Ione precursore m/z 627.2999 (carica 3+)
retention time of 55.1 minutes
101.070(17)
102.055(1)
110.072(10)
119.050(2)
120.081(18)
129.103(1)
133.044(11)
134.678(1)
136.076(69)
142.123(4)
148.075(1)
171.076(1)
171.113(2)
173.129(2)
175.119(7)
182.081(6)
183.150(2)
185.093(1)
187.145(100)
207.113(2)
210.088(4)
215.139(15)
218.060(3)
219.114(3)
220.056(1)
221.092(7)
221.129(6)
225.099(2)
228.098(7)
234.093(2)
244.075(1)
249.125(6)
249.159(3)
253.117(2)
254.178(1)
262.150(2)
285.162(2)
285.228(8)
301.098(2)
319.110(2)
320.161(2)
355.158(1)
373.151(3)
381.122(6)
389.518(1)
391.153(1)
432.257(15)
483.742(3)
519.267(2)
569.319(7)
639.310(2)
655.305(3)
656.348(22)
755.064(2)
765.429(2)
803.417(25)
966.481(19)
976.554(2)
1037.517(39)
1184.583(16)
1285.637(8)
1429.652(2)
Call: TLYGC(cam)TFAYFSHGLSR
P(correct): 0.99
Molecular formula: C86H122N22O24S | Intensity explained: 82% | Cleavages seen: 11 of 15 | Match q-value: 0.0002 | Protein match: L-methionine gamma-lyase (megL, S5ZP67) | Residues: 116-131 | Neutral mass: 1878.878 Da | Residues the ladder does not order: T1-L2, Y3-C5, G13-L14
Peak assignments: 110.072: H immonium, 120.081: F immonium, 133.044: C(cam) immonium, 136.076: Y immonium, 171.113: internal GL, 175.119: y1, 187.145: a2, 215.139: b2, 218.060: internal GC(cam), 219.114: internal FA, 221.092: internal YG, 221.129: internal TF-CO, 225.099: internal SH, 249.125: internal TF, 262.150: y2, 285.162: y5++, 301.098: internal GC(cam)T-H2O, 319.110: internal GC(cam)T, 320.161: y6-NH3++, 381.122: internal YGC(cam), 432.257: y4, 483.742: y8++, 519.267: y9++, 569.319: y5, 656.348: y6, 803.417: y7, 966.481: y8, 1037.517: y9, 1184.583: y10, 1285.637: y11

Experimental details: Recorded for this sample: organism: Treponema pedis; material: cell pellet. Proteolysis: trypsin. The data come from Q Exactive.